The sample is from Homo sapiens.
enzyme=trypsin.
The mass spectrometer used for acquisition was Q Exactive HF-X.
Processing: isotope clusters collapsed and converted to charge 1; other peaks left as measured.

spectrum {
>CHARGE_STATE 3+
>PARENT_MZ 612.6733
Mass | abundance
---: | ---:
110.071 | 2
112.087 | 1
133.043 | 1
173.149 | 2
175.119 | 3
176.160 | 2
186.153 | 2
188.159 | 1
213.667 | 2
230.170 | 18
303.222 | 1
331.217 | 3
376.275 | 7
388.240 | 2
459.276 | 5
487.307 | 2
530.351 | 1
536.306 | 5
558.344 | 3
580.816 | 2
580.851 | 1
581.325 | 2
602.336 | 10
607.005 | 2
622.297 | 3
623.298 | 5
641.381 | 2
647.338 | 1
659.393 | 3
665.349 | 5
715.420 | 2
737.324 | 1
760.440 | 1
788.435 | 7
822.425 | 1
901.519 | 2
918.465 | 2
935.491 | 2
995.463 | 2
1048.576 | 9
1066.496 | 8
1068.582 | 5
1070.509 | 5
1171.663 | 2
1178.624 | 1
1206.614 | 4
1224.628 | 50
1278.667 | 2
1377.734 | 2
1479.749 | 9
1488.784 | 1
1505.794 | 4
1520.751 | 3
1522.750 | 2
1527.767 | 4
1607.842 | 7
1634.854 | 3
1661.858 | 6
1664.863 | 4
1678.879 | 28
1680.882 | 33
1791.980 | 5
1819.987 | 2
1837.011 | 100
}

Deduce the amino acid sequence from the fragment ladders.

For the precursor at m/z 612.6733 in charge state 3+, the neutral mass is 1834.998 Da.

y ions: C-terminus first, starting mass water plus a proton (19.018):
y1 376.275: +357.257 = K(+229.16)
y2 536.306: +160.031 = C(+57.02)
y3 665.349: +129.043 = E
y5 935.491: +270.142 = a mass that would fit N + R
y6 1048.576: +113.085 = L/I
y8 1278.667: +230.091 = a mass that would fit E + T, or M + V
y9 1377.734: +99.067 = V
y10 1505.794: +128.060 = Q
MH+ exceeds the last y ion by 330.21, corresponding to T with the terminal +229.16

b fragments, read from the N-terminus, starting with one proton (1.007):
b1 331.217: +330.210 = T with the terminal +229.16
b2 459.276: +128.059 = Q
b3 558.344: +99.068 = V
b4 659.393: +101.049 = T
b5 788.435: +129.042 = E
b6 901.519: +113.084 = L/I
b8 1171.663: +270.144 = a mass that would fit N + R
From the final b ion to the full peptide (MH+, water subtracted): 646.33 = unidentified residues

Sequence with mass gaps: (tmt)-TQVTEL[270.144]EC(cam)K(tmt). L is written for L/I.

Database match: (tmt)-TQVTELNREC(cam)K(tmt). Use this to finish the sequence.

Gap 270.144 -> NR (270.144)
Total: 1834.998 Da calculated, 1834.998 Da from the precursor.

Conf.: high
Marked peaks: 376.275 [y1], 536.306 [y2], 665.349 [y3], 935.491 [y5], 1048.576 [y6], 1278.667 [y8], 1377.734 [y9], 1505.794 [y10], 331.217 [b1], 459.276 [b2], 558.344 [b3], 659.393 [b4], 788.435 [b5], 901.519 [b6], 1171.663 [b8], 647.338 [y3-H2O], 918.465 [y5-NH3], 641.381 [b4-H2O], 303.222 [a1], 530.351 [a3], 760.440 [a5], 112.087 [immonium R-NH3], 133.043 [immonium C(cam)], 230.170 [intact tag]